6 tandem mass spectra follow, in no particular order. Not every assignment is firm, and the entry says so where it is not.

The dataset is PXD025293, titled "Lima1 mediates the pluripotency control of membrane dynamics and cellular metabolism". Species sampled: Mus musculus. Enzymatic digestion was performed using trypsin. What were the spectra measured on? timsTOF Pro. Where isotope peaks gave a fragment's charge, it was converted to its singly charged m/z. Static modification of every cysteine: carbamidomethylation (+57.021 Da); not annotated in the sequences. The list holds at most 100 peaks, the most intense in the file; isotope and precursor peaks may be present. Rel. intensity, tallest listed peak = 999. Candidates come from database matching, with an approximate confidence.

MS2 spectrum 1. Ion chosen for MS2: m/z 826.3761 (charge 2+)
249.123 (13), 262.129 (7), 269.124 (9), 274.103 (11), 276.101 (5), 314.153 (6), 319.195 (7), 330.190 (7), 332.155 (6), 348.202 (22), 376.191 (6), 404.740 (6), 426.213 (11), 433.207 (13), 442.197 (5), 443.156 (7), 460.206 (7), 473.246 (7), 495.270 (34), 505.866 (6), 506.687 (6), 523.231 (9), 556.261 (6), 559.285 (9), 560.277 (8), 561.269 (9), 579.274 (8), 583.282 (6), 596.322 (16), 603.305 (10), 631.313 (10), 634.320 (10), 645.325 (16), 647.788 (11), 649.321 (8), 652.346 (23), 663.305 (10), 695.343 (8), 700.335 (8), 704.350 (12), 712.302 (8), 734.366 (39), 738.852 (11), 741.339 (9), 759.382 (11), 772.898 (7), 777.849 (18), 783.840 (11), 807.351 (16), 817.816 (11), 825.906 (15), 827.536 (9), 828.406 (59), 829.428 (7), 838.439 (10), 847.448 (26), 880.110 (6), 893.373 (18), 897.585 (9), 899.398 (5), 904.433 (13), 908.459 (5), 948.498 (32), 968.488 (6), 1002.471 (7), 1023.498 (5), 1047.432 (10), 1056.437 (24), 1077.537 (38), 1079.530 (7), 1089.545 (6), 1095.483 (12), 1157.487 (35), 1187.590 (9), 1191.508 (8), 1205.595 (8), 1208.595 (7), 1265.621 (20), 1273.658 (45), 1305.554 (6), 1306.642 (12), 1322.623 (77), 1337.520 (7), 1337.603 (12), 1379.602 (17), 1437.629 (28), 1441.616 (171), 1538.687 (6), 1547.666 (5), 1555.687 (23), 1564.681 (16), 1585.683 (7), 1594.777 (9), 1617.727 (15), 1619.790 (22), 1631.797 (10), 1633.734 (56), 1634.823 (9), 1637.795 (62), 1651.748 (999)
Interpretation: PLHFTYSSCPEASR
Confidence: fairly confident, 90%
Fragment ions: 330.190 [b3-H2O]; 348.202 [b3]; 495.270 [b4]; 559.285 [y5]; 596.322 [b5]; 712.302 [y12-H2O^2]; 759.382 [b6]; 777.849 [y13^2]; 828.406 [b7-H2O]; 893.373 [y8]; 1056.437 [y9]; 1157.487 [y10]; 1441.616 [y12]; 1651.748 [parent]

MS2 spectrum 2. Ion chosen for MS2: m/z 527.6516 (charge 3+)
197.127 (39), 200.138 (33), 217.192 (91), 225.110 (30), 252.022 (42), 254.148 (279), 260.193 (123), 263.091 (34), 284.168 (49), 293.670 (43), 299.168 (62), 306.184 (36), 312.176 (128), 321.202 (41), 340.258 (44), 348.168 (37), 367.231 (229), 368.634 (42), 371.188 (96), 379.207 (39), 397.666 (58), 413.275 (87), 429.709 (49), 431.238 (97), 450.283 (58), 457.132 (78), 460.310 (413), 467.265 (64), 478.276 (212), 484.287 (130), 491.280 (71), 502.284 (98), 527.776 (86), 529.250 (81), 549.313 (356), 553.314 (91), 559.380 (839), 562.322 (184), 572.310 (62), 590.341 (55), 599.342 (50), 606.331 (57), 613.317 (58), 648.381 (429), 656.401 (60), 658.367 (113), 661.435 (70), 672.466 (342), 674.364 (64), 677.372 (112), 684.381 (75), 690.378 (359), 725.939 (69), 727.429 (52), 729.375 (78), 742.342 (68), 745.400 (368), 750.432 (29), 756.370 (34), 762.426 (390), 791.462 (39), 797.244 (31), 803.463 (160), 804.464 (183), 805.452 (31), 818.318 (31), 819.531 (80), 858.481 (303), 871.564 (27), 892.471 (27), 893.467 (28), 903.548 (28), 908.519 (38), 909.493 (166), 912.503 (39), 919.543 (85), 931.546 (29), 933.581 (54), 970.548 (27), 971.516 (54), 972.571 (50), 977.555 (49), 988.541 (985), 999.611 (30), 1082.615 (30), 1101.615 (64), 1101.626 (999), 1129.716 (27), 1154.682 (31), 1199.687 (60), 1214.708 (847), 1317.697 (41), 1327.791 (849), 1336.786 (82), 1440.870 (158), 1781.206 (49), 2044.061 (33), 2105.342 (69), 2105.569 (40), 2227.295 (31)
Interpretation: NIHLAVNFLVSLLK
Confidence: confident, 99%
Fragment ions: 200.138 [a2]; 348.168 [b3-NH3]; 413.275 [internal LVSL]; 450.283 [a4]; 460.310 [y4]; 478.276 [b4]; 549.313 [b5]; 559.380 [y5]; 648.381 [b6]; 672.466 [y6]; 745.400 [b7-NH3]; 762.426 [b7]; 819.531 [y7]; 892.471 [b8-NH3]; 893.467 [b8-NH3 13C]; 909.493 [b8]; 933.581 [y8]; 1336.786 [y12-NH3]

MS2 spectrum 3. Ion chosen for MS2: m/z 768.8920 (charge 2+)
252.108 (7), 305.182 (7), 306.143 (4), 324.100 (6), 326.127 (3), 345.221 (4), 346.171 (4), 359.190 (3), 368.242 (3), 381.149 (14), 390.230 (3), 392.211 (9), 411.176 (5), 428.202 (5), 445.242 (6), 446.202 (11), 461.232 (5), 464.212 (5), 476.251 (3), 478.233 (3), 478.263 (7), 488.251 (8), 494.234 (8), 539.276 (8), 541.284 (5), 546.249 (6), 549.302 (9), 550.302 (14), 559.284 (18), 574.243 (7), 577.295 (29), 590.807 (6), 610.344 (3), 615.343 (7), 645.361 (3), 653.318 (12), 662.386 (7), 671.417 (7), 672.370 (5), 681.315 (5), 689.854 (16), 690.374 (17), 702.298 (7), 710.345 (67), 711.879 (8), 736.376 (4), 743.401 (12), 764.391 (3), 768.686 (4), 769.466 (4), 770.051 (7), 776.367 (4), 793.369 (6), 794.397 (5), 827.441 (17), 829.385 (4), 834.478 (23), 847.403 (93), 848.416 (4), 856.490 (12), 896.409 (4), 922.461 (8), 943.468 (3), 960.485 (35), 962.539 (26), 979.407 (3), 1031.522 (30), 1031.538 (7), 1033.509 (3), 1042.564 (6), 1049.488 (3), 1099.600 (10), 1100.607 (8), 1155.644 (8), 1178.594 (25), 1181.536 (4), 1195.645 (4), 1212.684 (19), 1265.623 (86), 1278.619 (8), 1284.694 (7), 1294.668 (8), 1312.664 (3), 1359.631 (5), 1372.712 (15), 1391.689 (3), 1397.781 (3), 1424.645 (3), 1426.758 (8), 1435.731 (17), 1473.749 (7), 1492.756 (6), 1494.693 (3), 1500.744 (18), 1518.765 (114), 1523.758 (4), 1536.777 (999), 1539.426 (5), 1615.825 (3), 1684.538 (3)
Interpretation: TGISFAIHGNFSGTK
Confidence: confident, 99%
Fragment ions: 305.182 [y3]; 306.143 [internal SFA]; 359.190 [b4]; 392.211 [y4]; 488.251 [b5-H2O]; 539.276 [y5]; 549.302 [a6]; 559.284 [b6-H2O]; 577.295 [b6]; 653.318 [y6]; 662.386 [a7]; 672.370 [b7-H2O]; 689.854 [y13^2]; 690.374 [b7]; 710.345 [y7]; 827.441 [b8]; 829.385 [y8-H2O]; 847.403 [y8]; 943.468 [y9-NH3]; 960.485 [y9]; 1031.522 [y10]; 1178.594 [y11]; 1265.623 [y12]; 1435.731 [y14]; 1536.777 [parent]

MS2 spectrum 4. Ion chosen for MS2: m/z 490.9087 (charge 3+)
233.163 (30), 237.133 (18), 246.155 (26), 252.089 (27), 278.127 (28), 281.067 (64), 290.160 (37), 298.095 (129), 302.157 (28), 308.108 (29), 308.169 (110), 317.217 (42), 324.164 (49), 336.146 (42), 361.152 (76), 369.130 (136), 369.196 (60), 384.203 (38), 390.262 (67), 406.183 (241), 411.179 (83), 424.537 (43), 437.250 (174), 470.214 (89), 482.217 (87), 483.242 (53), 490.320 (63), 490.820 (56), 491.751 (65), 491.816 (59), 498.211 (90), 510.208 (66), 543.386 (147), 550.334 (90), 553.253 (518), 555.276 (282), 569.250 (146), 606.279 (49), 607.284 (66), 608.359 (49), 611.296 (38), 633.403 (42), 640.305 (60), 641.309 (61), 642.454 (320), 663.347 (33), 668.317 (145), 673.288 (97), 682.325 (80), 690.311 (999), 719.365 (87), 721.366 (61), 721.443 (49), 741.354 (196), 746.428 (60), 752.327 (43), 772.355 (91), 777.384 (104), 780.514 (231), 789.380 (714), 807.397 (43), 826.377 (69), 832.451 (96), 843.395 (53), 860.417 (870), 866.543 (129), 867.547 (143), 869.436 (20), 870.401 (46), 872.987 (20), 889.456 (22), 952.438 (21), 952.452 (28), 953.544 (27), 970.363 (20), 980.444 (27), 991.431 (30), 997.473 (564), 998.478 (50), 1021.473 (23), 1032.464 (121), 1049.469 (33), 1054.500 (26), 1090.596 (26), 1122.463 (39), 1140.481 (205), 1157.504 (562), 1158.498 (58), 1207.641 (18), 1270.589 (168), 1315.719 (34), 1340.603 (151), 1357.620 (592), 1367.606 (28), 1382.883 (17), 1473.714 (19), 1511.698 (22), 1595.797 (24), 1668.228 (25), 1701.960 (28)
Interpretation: LSLCHAVHFCAR
Confidence: confident, 99%
Fragment ions: 237.133 [internal VH]; 246.155 [y2]; 298.095 [internal CH]; 308.169 [internal HAV]; 361.152 [internal SLC]; 369.130 [internal CHA]; 384.203 [internal VHF]; 406.183 [y3]; 411.179 [internal LCH]; 482.217 [internal LCHA]; 498.211 [internal SLCH]; 553.253 [y4]; 611.296 [b5]; 673.288 [y5-NH3]; 682.325 [b6]; 690.311 [y5]; 772.355 [y6-NH3]; 789.380 [y6]; 843.395 [y7-NH3]; 860.417 [y7]; 980.444 [y8-NH3]; 997.473 [y8]; 998.478 [y8 13C]; 1140.481 [y9-NH3]; 1157.504 [y9]; 1158.498 [y9 13C]; 1270.589 [y10]; 1340.603 [y11-NH3]; 1357.620 [y11]

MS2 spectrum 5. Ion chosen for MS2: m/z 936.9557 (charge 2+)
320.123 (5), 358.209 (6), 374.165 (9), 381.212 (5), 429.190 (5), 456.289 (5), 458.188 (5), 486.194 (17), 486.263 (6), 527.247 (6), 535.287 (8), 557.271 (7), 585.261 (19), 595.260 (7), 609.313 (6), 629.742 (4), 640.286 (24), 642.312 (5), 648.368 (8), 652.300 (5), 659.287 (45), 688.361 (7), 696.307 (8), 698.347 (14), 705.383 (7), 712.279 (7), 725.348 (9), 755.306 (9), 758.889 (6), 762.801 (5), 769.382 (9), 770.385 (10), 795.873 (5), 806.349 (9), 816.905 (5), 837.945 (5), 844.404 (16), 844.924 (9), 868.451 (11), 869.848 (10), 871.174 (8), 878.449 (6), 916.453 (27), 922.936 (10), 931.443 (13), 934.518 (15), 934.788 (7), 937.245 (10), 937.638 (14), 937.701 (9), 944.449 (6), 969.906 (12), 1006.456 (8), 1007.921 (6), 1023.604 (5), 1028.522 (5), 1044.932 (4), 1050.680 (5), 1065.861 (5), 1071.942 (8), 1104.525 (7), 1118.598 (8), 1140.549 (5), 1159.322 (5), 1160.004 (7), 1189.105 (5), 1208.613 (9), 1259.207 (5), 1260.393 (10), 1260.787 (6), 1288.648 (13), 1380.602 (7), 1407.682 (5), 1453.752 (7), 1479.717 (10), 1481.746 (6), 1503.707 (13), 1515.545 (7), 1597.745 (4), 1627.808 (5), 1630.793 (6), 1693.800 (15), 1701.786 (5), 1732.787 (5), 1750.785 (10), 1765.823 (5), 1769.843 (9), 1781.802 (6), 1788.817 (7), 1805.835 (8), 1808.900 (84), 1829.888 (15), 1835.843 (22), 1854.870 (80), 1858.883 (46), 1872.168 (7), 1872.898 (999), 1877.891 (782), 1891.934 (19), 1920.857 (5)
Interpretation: NQDQVIAVHIDNGFM(ox)R
Confidence: fairly confident, 85%
Fragment ions: 486.194 [b4]; 557.271 [a5]; 585.261 [b5]; 640.286 [y5]; 698.347 [b6]; 755.306 [y6]; 769.382 [b7]; 868.451 [b8]; 1104.525 [y9]; 1118.598 [b10]; 1288.648 [y11]; 1630.793 [y14]; 1872.898 [parent]

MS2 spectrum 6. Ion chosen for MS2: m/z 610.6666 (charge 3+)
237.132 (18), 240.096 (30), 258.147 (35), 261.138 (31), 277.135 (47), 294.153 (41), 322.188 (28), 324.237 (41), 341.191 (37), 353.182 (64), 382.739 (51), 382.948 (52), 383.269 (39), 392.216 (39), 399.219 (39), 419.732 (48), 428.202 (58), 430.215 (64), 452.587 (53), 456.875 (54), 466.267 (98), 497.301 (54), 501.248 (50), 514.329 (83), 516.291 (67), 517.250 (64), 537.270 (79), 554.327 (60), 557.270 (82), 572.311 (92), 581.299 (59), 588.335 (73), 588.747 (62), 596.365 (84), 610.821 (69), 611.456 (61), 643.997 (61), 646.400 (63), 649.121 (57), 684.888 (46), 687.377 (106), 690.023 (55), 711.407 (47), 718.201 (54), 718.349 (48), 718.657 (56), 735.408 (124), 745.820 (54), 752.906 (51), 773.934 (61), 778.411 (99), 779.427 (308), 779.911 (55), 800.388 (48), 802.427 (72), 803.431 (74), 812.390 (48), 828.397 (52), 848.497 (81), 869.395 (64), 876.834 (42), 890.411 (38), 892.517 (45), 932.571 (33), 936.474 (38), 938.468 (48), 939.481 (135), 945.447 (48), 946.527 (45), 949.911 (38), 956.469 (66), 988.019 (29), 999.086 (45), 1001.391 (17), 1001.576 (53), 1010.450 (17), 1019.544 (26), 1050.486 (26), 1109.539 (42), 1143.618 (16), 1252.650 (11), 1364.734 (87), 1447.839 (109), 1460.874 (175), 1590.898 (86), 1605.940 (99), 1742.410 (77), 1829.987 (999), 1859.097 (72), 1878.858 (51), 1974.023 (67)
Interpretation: unidentified